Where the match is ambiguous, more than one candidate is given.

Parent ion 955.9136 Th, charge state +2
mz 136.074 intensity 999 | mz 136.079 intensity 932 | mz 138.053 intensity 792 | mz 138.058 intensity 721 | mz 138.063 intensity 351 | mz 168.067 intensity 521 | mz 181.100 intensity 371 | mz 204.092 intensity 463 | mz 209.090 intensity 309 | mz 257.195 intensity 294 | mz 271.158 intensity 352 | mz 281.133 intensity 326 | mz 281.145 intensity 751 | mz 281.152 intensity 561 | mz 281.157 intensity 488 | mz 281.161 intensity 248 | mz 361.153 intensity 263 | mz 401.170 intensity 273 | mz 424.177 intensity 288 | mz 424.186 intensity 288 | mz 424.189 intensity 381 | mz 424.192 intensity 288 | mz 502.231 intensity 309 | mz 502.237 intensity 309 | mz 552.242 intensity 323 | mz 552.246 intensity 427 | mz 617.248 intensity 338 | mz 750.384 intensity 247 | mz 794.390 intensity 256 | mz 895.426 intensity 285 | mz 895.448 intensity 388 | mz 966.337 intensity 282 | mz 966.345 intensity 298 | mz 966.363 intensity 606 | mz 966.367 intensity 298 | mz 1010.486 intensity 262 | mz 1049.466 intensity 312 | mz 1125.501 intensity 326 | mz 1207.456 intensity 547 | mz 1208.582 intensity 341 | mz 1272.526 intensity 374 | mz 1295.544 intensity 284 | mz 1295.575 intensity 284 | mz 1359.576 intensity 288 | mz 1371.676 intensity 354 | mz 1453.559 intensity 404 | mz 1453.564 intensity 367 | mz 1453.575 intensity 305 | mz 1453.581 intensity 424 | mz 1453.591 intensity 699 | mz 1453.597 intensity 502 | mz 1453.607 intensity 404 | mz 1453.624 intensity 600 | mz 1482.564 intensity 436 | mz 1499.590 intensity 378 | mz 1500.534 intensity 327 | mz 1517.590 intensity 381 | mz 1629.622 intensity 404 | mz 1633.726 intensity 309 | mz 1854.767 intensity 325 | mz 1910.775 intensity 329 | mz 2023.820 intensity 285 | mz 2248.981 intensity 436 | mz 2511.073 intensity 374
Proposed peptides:
1. (pyro)-QPTNQSM(ox)DDTREDIYV	0.99
Mods: cyclisation to pyroglutamate on the N-terminus and oxidation on M7 | Formula: C78H119N21O33S | Theoretical neutral mass: 1909.8000 Da | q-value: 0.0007 | Source protein: CD226 antigen (CD226, Q15762) | Position in protein: 308-323 | Precursor neutral mass: 1909.813 Da | Residues whose order the peaks leave open: Q1-P2, T3-N4, R11-D13, Y15-V16
Peak identities:
- 281.152: y2
- 794.390: y6
- 895.448: y7
- 1010.486: y8
- 1125.501: y9
- 1272.526: y10
- 1359.576: y11
- 209.090: b2
- 424.186: b4
- 552.242: b5
- 1517.590: b13
- 1295.575: y11-CH4SO
- 1453.581: b13-CH4SO
- 1499.590: b13-H2O
- 1500.534: b13-NH3
- 181.100: a2
- 136.074: Imm-Y

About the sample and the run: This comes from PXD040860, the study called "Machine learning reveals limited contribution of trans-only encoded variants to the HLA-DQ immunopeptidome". Derived from Homo sapiens. Recorded for this sample: run type: fraction series; strain: IHW09084; material: HLA-homozygous B lymphoblastoid cells; medium: RPMI with 15% fetal bovine serum and sodium pyruvate; extract: HLA-DQ-bound peptides (SPVL3 antibody affinity eluate); fraction: RP-HPLC fraction 21. Keep in mind that nobody digested this sample with a protease before measuring it. Recorded on TripleTOF 5600.